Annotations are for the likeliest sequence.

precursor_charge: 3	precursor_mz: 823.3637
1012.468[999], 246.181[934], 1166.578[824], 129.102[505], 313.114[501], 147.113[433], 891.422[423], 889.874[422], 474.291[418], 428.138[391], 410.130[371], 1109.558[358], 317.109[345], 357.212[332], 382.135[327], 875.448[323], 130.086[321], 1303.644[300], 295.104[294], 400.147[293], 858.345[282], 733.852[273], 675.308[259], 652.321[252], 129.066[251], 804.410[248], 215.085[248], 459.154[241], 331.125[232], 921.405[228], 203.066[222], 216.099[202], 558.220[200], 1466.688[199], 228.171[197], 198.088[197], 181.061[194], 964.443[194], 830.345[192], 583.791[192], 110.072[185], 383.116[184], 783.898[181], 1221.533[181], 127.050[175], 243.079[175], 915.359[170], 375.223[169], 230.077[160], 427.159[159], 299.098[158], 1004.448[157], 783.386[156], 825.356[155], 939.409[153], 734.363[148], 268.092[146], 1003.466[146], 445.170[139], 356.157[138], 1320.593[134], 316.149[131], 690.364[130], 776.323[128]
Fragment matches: 147.113 = y1; 246.181 = y2; 375.223 = y3; 474.291 = y4; 690.364 = y6; 804.410 = y7; 875.448 = y8; 1109.558 = y10; 1166.578 = y11; 583.791 = y11^2+; 1303.644 = y12; 652.321 = y12^2+; 1466.688 = y13; 733.852 = y13^2+; 783.386 = y14^2+; 891.422 = y16^2+; 129.102 = y1-H2O; 130.086 = y1-NH3; 228.171 = y2-H2O; 357.212 = y3-H2O; 299.098 = SDN-H2O internal; 313.114 = NSE-H2O internal; 316.149 = SEV internal; 317.109 = SDN internal; 331.125 = NSE internal; 110.072 = imm(H)
Assignment: [+42.0106]-ASDNPC[+57.0215]SEVYHGPHANSEVEVK
How sure: 0.99
Chemical formula: C103H154N30O39S
Matched intensity: 49%
Bond coverage: 13 of 21
From protein: Carboxypeptidase A4 (CPA4, Q9UI42)
Order taken from the database: A1-C6, S7-E8, P13-H14, S17-E18

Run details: Species sampled: Homo sapiens. Which fragmentation method? HCD.